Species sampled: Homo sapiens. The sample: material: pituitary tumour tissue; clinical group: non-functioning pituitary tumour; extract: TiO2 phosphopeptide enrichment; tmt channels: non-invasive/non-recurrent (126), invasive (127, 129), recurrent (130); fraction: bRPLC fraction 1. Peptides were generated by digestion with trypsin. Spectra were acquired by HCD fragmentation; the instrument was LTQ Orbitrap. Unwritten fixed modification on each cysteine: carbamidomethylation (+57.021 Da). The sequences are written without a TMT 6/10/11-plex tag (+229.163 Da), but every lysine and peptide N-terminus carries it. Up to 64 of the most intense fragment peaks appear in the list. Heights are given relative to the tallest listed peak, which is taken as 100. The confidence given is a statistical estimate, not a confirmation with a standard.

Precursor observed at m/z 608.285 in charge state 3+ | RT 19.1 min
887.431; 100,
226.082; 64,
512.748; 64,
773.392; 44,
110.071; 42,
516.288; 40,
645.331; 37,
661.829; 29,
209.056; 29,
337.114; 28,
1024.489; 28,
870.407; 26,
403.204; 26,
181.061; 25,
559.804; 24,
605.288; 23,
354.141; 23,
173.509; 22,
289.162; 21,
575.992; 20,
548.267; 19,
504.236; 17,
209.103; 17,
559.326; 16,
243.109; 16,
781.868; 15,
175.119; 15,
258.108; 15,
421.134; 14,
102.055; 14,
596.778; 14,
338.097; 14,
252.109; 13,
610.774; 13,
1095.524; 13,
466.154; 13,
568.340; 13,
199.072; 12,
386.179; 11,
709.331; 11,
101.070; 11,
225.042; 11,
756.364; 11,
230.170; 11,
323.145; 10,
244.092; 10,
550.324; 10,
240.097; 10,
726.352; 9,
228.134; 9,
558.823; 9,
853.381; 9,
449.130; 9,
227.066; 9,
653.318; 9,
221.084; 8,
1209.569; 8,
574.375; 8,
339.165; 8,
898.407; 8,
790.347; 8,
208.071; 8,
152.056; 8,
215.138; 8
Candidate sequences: unknown
Measured neutral mass: 1821.833 Da